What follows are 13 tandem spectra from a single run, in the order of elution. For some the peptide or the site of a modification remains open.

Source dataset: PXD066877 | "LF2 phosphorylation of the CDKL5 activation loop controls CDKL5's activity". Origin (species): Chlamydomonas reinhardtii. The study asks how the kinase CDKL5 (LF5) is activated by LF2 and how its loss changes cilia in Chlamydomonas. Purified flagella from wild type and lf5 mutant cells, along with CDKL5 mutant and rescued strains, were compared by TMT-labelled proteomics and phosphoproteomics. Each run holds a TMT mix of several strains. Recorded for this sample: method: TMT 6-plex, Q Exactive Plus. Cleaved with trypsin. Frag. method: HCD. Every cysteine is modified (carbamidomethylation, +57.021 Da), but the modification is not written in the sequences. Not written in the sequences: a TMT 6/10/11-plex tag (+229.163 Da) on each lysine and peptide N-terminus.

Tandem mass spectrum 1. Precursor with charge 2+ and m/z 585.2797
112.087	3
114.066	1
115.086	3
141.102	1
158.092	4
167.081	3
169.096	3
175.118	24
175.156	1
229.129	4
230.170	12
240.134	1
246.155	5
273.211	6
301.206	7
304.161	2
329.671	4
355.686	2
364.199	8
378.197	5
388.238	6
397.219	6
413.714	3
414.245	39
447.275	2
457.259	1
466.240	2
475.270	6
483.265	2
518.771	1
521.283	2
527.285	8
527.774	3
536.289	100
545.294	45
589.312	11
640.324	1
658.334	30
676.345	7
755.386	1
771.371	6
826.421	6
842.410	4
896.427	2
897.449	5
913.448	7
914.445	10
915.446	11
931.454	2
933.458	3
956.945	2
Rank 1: ASSNS(ph)PAAR
Match probability: 99%
Ions assigned: 175.118 y(1), 246.155 y(2), 414.245 y(4), 301.206 b(1), 388.238 b(2), 475.270 b(3), 589.312 b(4), 158.092 y(1)-17, 229.129 y(2)-17, 397.219 y(4)-17, 483.265 y(5)-98, 771.371 y(8)-98, 457.259 b(3)-18, 658.334 b(5)-98, 755.386 b(6)-98, 826.421 b(7)-98, 273.211 a(1), 447.275 a(3), 536.289 p-98^2, 141.102 int PA-28, 169.096 int PA, 240.134 int PAA, 112.087 imm(R-17), 230.170 cleaved tag

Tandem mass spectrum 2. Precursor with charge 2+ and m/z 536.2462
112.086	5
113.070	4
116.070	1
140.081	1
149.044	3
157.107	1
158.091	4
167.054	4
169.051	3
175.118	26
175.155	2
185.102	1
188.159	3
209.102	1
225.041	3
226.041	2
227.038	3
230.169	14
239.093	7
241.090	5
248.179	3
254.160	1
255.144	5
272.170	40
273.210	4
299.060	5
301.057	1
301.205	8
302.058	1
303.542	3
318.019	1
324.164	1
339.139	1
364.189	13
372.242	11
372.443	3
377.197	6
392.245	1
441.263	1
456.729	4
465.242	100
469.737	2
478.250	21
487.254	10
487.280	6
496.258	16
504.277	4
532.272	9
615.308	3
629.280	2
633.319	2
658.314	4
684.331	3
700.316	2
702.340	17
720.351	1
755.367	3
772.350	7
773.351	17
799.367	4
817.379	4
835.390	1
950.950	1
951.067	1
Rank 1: AACTS(ph)PR
Match probability: 99%
Ions assigned: 175.118 y(1), 272.170 y(2), 301.205 b(1), 372.242 b(2), 532.272 b(3), 633.319 b(4), 157.107 y(1)-18, 158.091 y(1)-17, 254.160 y(2)-18, 255.144 y(2)-17, 615.308 b(4)-18, 702.340 b(5)-98, 273.210 a(1), 504.277 a(3), 487.254 p-98^2, 112.086 imm(R-17), 230.169 cleaved tag

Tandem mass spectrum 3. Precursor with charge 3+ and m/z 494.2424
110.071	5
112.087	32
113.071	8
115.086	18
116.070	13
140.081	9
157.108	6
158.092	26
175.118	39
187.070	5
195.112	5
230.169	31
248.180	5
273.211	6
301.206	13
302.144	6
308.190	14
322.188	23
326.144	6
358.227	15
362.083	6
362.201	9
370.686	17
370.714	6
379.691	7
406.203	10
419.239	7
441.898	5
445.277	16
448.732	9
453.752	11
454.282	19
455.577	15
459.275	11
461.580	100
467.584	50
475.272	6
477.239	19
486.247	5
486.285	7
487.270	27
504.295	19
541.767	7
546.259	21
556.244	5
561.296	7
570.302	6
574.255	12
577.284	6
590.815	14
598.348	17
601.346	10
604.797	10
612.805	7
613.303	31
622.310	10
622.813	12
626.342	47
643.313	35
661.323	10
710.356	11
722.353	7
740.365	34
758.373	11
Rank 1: AGERPPS(ph)ASGSR
Match probability: 99%
Ions assigned: 175.118 y(1), 406.203 y(4), 477.239 y(5), 301.206 b(1), 358.227 b(2), 487.270 b(3), 322.188 b(4)^2, 370.714 b(5)^2, 419.239 b(6)^2, 157.108 y(1)-18, 158.092 y(1)-17, 302.144 y(3)-17, 546.259 y(6)-98, 643.313 y(7)-98, 740.365 y(8)-98, 370.686 y(8)-98^2, 448.732 y(9)-98^2, 541.767 y(11)-98^2, 626.342 b(4)-17, 362.201 b(5)-17^2, 453.752 b(7)-98^2, 561.296 b(10)-98^2, 273.211 a(1), 459.275 a(3), 461.580 p-98^3, 187.070 int GE, 195.112 int PP, 112.087 imm(R-17), 230.169 cleaved tag

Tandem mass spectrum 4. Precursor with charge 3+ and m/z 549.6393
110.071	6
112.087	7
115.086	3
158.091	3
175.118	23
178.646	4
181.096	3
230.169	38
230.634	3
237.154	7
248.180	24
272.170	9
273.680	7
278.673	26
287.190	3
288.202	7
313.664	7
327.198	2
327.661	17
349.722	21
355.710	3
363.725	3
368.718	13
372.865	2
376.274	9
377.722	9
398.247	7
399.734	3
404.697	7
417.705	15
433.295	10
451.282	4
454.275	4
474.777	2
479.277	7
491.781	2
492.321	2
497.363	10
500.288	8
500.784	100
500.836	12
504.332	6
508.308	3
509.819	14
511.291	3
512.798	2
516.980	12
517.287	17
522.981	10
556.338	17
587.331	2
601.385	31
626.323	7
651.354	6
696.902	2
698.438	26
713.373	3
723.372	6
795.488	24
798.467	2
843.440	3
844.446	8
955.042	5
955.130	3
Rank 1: SRT(ph)PTPPPAGK
Match probability: 95%
Could also be: S(ph)RTPTPPPAGK (5%)
The doubt is over which residue is modified.
Ions assigned (top candidate): 376.274 y(1), 433.295 y(2), 504.332 y(3), 601.385 y(4), 698.438 y(5), 349.722 y(5)^2, 795.488 y(6), 398.247 y(6)^2, 237.154 b(2)^2, 327.661 b(3)^2, 556.338 b(3)-98, 278.673 b(3)-98^2, 327.198 b(4)-98^2, 377.722 b(5)-98^2, 417.705 b(5)-18^2, 474.777 b(7)-98^2, 587.331 b(10)-98^2, 626.323 a(3), 516.980 p-98^3, 112.087 imm(R-17), 230.169 cleaved tag

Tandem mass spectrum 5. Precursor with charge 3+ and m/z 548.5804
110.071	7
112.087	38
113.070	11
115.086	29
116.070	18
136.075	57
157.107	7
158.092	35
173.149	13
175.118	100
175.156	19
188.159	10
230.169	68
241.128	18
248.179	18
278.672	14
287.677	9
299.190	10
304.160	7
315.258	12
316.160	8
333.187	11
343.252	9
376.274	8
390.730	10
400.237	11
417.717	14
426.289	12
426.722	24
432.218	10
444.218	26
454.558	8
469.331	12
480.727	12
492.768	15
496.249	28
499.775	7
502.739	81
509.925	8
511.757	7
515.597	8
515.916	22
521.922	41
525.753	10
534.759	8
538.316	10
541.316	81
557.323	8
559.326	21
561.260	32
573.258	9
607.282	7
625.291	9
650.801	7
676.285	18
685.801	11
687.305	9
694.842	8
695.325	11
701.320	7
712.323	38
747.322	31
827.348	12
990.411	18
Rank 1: S(ph)TRYDSEYSAR
Match probability: 80%
Could also be: ST(ph)RYDSEYSAR (15%)
The doubt is over which residue is modified.
Ions assigned (top candidate): 175.118 y(1), 333.187 y(3), 496.249 y(4), 625.291 y(5), 712.323 y(6), 827.348 y(7), 990.411 y(8), 157.107 y(1)-18, 158.092 y(1)-17, 316.160 y(3)-17, 607.282 y(5)-18, 400.237 b(2)-98, 278.672 b(3)-98^2, 417.717 b(5)-98^2, 525.753 b(7)-98^2, 650.801 b(9)-98^2, 515.916 p-98^3, 112.087 imm(R-17), 136.075 imm(Y), 230.169 cleaved tag

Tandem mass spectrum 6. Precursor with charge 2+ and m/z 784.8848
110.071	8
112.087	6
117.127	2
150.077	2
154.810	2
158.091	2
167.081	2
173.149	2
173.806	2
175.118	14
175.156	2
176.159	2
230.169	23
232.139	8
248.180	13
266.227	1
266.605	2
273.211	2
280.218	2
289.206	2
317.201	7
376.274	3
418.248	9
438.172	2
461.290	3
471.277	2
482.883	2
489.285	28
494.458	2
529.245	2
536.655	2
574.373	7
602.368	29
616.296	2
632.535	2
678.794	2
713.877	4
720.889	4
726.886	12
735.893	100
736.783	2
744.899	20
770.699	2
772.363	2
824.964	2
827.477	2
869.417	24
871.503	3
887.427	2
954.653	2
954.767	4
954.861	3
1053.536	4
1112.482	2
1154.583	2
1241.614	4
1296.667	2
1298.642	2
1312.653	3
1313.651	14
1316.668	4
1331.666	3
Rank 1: STALPTAAGNGS(ph)GR
Match probability: 98%
Ions assigned: 175.118 y(1), 232.139 y(2), 317.201 b(1), 418.248 b(2), 489.285 b(3), 602.368 b(4), 871.503 b(7), 158.091 y(1)-17, 529.245 y(6)-98, 772.363 y(9)-98, 869.417 y(10)-98, 1053.536 y(12)-98, 1154.583 y(13)-98, 471.277 b(3)-18, 1296.667 b(13)-98, 289.206 a(1), 461.290 a(3), 574.373 a(4), 735.893 p-98^2, 112.087 imm(R-17), 230.169 cleaved tag

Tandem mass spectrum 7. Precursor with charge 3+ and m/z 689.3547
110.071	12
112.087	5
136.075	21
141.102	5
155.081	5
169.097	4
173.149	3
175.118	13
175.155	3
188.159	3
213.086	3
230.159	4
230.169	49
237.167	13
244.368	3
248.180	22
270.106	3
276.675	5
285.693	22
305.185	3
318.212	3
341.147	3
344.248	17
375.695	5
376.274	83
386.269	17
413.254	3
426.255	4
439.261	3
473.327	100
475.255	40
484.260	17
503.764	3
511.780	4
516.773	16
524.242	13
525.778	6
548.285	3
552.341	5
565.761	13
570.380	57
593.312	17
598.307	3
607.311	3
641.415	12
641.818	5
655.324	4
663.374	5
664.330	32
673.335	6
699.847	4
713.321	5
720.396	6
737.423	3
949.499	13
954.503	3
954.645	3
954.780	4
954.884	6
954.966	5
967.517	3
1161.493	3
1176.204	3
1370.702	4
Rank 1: RPS(ph)GAGPDTYNAPPK
Match probability: 99%
Ions assigned: 376.274 y(1), 473.327 y(2), 237.167 y(2)^2, 570.380 y(3), 285.693 y(3)^2, 641.415 y(4), 386.269 b(1), 524.242 b(8)^2, 713.321 b(11)^2, 552.341 b(3)-98, 276.675 b(3)-98^2, 305.185 b(4)-98^2, 737.423 b(6)-98, 949.499 b(8)-98, 475.255 b(8)-98^2, 525.778 b(9)-98^2, 565.761 b(9)-18^2, 607.311 b(10)-98^2, 664.330 b(11)-98^2, 699.847 b(12)-98^2, 141.102 int AP-28, 155.081 int GP, 169.097 int AP, 213.086 int PD, 270.106 int GPD, 341.147 int AGPD, 112.087 imm(R-17), 136.075 imm(Y), 230.169 cleaved tag

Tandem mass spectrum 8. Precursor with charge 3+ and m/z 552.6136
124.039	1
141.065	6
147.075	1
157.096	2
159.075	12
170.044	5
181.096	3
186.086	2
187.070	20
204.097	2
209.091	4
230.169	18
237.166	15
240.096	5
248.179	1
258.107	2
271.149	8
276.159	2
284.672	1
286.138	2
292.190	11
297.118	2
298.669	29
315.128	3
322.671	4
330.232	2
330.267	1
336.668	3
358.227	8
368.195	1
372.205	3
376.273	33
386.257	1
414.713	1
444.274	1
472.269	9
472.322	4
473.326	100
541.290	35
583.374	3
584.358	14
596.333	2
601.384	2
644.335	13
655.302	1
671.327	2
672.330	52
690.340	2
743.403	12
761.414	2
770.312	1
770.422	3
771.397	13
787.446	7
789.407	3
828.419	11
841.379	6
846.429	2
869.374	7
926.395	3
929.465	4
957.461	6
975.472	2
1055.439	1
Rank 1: QNS(ph)MVGEQPK
Match probability: 99%
Ions assigned: 376.273 y(1), 473.326 y(2), 237.166 y(2)^2, 601.384 y(3), 787.446 y(5), 358.227 b(1), 472.269 b(2), 770.312 b(4), 869.374 b(5), 926.395 b(6), 1055.439 b(7), 583.374 y(3)-18, 584.358 y(3)-17, 770.422 y(5)-17, 541.290 b(3)-98, 672.330 b(4)-98, 771.397 b(5)-98, 828.419 b(6)-98, 957.461 b(7)-98, 330.232 a(1), 444.274 a(2), 841.379 a(5), 157.096 int VG, 159.075 int GE-28, 187.070 int GE, 240.096 int EQ-18, 258.107 int EQ, 286.138 int VGE, 297.118 int GEQ-18, 315.128 int GEQ, 230.169 cleaved tag

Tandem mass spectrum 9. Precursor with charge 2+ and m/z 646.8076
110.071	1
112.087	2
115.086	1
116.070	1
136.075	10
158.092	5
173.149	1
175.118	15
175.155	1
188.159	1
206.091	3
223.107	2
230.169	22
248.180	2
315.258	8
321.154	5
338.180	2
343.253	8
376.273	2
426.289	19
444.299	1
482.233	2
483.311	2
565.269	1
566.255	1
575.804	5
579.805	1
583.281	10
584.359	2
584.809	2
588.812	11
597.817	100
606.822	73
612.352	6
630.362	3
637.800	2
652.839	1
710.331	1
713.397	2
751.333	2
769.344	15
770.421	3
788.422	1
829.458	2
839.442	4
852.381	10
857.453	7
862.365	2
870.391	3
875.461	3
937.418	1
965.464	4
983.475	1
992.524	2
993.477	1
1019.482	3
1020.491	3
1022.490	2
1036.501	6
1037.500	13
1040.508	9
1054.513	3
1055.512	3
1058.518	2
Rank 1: LT(ph)GETGSYR
Match probability: 99%
Ions assigned: 175.118 y(1), 338.180 y(2), 482.233 y(4), 583.281 y(5), 769.344 y(7), 343.253 b(1), 710.331 b(4), 158.092 y(1)-17, 321.154 y(2)-17, 565.269 y(5)-18, 566.255 y(5)-17, 751.333 y(7)-18, 852.381 y(8)-98, 426.289 b(2)-98, 483.311 b(3)-98, 612.352 b(4)-98, 713.397 b(5)-98, 770.421 b(6)-98, 857.453 b(7)-98, 937.418 b(7)-18, 315.258 a(1), 597.817 p-98^2, 637.800 p-18^2, 112.087 imm(R-17), 136.075 imm(Y), 230.169 cleaved tag

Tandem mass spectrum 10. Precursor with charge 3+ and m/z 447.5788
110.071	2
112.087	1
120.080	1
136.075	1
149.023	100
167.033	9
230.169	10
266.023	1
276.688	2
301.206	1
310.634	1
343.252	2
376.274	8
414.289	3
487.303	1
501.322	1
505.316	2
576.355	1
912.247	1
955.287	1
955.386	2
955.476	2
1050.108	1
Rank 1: LASPS(ph)AEK
Match probability: 80%
Could also be: LAS(ph)PSAEK (10%)
The doubt is over which residue is modified.
Ions assigned (top candidate): 376.274 y(1), 505.316 y(2), 576.355 y(3), 343.252 b(1), 414.289 b(2), 501.322 b(3), 487.303 y(2)-18, 230.169 cleaved tag

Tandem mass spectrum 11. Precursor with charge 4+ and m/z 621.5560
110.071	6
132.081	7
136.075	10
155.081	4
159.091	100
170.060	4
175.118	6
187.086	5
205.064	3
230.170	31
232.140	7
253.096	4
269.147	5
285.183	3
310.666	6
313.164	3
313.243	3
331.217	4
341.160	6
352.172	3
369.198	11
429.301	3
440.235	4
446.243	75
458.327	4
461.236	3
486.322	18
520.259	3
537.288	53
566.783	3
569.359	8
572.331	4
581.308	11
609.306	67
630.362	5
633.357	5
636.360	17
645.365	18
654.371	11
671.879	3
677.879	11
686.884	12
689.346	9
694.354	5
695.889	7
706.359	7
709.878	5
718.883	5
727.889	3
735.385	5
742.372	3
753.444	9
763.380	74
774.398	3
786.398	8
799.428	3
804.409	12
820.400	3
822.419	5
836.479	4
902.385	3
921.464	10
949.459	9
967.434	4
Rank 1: TDYPGWM(ox)GAKPST(ph)PAHGR
Match probability: 95%
Could also be: TDYPGWM(ox)GAKPS(ph)TPAHGR (5%)
The doubt is over which residue is modified.
Ions assigned (top candidate): 175.118 y(1), 232.140 y(2), 369.198 y(3), 440.235 y(4), 537.288 y(5), 269.147 y(5)^2, 902.385 y(8), 694.354 y(11)^2, 331.217 b(1), 446.243 b(2), 609.306 b(3), 706.359 b(4), 763.380 b(5), 949.459 b(6), 352.172 y(3)-17, 520.259 y(5)-17, 310.666 y(6)-98^2, 804.409 y(8)-98, 645.365 y(11)-98^2, 718.883 y(12)-98^2, 581.308 a(3), 735.385 a(5), 921.464 a(6), 155.081 int PG, 205.064 int M(ox)G, 341.160 int PGW, 429.301 int AK, 486.322 int GAK, 633.357 int M(ox)GAK, 110.071 imm(H), 136.075 imm(Y), 159.091 imm(W), 230.170 cleaved tag

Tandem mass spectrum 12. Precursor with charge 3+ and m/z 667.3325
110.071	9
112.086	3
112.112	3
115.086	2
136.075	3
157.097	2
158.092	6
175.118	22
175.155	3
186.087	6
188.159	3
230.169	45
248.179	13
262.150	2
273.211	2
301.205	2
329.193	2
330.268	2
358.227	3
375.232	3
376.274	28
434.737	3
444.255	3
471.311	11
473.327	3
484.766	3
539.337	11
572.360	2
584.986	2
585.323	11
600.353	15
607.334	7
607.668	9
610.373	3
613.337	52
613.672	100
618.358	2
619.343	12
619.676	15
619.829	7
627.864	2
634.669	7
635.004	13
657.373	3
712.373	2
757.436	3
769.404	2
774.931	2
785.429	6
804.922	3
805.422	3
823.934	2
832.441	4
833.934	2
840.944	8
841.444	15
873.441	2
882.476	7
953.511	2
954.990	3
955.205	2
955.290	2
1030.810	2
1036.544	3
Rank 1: AGLEGQM(ox)AGLRES(ph)LSR
Match probability: 95%
Ions assigned: 175.118 y(1), 262.150 y(2), 375.232 y(3), 301.205 b(1), 358.227 b(2), 471.311 b(3), 600.353 b(4), 657.373 b(5), 785.429 b(6), 158.092 y(1)-17, 444.255 y(4)-98, 273.211 a(1), 572.360 a(4), 757.436 a(6), 634.669 p-98^3, 112.086 imm(R-17), 230.169 cleaved tag, 635.004 p-98^3+i

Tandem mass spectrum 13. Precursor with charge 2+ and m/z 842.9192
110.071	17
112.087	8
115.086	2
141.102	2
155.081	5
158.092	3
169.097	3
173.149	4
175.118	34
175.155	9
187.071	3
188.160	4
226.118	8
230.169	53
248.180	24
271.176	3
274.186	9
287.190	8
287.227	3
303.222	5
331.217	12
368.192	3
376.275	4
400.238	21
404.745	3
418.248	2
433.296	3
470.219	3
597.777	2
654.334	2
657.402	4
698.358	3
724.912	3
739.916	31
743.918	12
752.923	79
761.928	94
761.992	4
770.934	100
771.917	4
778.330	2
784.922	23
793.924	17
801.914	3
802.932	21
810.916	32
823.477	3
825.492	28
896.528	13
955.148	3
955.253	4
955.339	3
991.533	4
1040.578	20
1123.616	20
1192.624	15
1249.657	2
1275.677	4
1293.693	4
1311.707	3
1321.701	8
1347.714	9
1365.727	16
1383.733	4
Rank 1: TSM(ox)GS(ph)APAGAAAVIR
Match probability: 45%
Could also be: TS(ph)M(ox)GSAPAGAAAVIR (45%)
The doubt is over which residue is modified.
Ions assigned (top candidate): 175.118 y(1), 657.402 y(7), 825.492 y(9), 896.528 y(10), 331.217 b(1), 418.248 b(2), 158.092 y(1)-17, 271.176 y(2)-17, 400.238 b(2)-18, 303.222 a(1), 793.924 p-98^2, 810.916 p-64^2, 112.087 imm(R-17), 230.169 cleaved tag